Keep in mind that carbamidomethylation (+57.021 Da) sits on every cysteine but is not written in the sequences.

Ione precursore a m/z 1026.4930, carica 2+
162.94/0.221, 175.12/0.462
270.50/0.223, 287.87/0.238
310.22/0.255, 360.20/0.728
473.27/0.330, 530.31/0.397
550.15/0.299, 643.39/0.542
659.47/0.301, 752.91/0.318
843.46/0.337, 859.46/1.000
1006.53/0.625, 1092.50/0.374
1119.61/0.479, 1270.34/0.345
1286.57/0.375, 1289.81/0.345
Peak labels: y1 175.12, y3 360.20, y5 530.31, y6 643.39, y13-H2O^2 752.91, y8 859.46, y9 1006.53, y10 1119.61
Proposed peptide: DNQDGFQQLFSELGIANR (highly likely, 90%)
Modifications: none; Theoretical neutral mass: 2050.9708 Da; Precursor mass error: +0.3 ppm; Explained intensity: 56%; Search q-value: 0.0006

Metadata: Sample conditions: organism: Bacillus sp. For digestion, trypsin was used.